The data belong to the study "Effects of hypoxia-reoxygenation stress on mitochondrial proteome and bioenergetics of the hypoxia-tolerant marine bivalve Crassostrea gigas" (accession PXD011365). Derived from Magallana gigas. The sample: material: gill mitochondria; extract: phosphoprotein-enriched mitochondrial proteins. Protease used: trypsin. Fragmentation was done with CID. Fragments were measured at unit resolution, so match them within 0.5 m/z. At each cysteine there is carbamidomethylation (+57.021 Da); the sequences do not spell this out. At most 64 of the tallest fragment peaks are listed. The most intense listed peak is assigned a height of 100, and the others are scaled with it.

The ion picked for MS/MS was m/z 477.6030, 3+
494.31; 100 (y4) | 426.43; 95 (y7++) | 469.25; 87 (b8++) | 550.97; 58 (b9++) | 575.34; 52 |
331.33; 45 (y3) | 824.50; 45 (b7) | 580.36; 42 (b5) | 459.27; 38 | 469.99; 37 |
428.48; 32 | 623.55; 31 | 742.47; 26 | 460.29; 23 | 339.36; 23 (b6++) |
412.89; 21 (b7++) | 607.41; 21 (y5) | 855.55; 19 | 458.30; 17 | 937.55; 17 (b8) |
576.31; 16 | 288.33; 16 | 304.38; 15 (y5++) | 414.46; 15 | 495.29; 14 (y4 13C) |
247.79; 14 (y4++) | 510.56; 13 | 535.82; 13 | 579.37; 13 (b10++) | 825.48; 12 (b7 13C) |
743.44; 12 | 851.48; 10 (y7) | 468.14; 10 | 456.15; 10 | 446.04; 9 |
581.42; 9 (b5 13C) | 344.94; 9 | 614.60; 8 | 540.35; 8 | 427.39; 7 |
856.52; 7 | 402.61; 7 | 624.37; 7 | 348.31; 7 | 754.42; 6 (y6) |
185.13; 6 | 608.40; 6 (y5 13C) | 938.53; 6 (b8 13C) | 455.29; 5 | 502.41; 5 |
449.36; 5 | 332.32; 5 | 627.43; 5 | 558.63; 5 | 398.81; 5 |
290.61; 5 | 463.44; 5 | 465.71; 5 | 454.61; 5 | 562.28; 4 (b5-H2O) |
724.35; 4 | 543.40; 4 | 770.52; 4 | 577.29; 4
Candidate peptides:
1. HPFVVPFLYGVR | confident, 99%
Modified residues: none
Chemical formula: C72H103N17O14
Monoisotopic mass: 1429.7870 Da
Bond coverage: 6 of 11
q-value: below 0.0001
Measured neutral mass: 1429.787 Da